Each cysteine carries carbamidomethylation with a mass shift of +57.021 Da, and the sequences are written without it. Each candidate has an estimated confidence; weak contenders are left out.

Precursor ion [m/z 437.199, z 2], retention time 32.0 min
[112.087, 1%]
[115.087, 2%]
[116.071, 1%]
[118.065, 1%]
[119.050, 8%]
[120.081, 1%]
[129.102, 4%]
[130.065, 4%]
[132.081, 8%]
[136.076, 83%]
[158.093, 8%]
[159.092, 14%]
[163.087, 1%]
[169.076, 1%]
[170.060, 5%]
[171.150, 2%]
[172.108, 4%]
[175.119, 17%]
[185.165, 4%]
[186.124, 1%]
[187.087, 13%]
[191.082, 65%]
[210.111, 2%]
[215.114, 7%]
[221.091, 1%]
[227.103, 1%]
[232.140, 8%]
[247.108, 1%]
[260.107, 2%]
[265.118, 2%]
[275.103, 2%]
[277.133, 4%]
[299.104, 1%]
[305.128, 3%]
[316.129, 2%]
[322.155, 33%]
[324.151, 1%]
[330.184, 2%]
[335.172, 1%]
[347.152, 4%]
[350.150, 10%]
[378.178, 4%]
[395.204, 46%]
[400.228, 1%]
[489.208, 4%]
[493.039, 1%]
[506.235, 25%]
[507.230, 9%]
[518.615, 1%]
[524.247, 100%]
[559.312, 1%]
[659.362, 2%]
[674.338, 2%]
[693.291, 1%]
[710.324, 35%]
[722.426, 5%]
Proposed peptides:
- YWEYGR (near certain)
PTMs: none
Formula: C42H52N10O11
Calculated mass: 872.3817 Da
Backbone bonds with an ion: 5 of 5
Protein match: Sorbitol dehydrogenase (SORD, Q00796)
Location: 51-56
Organism: Homo sapiens
Stretches of unproven order: none
Labelled peaks: 112.087 imm(R-17); 136.076 imm(Y); 158.093 y1-17; 159.092 imm(W); 175.119 y1; 215.114 y2-17; 221.091 internal YG; 232.140 y2; 316.129 internal WE; 322.155 a2; 347.152 y5-17(2+); 350.150 b2; 378.178 y3-17; 395.204 y3; 506.235 y4-18; 524.247 y4; 710.324 y5

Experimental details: The analysed material came from Homo sapiens. The technique used to fragment the peptides was HCD.